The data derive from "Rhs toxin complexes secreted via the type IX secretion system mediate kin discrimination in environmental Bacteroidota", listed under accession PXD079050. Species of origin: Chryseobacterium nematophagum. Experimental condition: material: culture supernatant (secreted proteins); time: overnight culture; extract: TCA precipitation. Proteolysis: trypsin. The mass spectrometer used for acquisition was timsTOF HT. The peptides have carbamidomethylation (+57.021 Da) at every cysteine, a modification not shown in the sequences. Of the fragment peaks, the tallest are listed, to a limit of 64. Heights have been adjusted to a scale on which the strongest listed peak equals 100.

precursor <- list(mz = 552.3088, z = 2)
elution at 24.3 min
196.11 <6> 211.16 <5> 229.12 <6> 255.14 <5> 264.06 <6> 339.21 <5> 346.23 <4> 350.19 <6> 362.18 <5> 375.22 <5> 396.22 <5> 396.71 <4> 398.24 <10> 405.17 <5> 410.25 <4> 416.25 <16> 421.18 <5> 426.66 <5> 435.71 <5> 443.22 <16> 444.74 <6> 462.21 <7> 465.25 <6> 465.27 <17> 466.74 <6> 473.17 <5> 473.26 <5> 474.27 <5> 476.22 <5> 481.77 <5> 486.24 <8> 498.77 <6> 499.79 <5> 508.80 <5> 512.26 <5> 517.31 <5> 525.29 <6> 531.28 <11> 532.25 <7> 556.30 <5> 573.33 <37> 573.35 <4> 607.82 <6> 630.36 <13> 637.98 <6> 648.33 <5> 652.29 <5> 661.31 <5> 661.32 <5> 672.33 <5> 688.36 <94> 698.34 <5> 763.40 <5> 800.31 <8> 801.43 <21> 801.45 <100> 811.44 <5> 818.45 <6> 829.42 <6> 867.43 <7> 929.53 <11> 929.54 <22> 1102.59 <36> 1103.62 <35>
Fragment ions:
y7 801.45
y6 688.36
y5 573.33
y8 929.54
y8 2+ 465.27
b4 416.25
b6 630.36
b5 531.28
b4-H2O 398.24
b9 2+ 465.25
y4 474.27
y9-H2O 2+ 499.79
y9 2+ 508.80
First choice: SSKLDVEVAR
How sure: 0.99
PTMs: none; Formula: C46H82N14O17; Error: +4.4 ppm; Cleavages seen: 7 of 9; Source protein: TolC family protein (D1632_15650, A0A3M7L9V1); Protein's organism: Chryseobacterium nematophagum; Neutral mass: 1102.603 Da